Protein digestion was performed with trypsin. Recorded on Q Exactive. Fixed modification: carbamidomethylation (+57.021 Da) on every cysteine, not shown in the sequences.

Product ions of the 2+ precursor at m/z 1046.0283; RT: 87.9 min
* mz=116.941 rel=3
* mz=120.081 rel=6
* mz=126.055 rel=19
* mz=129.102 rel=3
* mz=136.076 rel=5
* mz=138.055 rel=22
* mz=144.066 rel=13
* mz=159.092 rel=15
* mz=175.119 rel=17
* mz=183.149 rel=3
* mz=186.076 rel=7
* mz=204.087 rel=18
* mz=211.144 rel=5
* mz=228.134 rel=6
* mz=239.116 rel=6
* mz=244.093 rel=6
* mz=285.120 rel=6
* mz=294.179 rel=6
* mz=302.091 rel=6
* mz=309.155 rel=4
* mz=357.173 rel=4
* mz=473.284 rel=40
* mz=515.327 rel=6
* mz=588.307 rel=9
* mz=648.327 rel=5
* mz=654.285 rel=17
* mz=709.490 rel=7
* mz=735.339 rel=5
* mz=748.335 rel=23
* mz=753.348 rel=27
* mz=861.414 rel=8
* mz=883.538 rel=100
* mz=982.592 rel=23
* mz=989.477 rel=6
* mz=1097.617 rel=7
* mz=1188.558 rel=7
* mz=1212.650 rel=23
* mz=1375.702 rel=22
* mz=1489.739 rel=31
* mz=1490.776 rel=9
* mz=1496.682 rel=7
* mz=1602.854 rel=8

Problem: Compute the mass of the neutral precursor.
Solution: That works out to 2090.042 Da: (m/z − 1.00728) × 2.

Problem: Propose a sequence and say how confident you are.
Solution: WSGSALNYDDVPTAVLNLR
Estimated confidence: confident
Runners-up: none in contention

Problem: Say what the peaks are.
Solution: 136.076 -> immonium Y, 159.092 -> immonium W, 175.119 -> y1, 228.134 -> internal LN, 515.327 -> y4, 883.538 -> y8, 982.592 -> y9, 1097.617 -> y10, 1212.650 -> y11, 1375.702 -> y12, 1489.739 -> y13, 1602.854 -> y14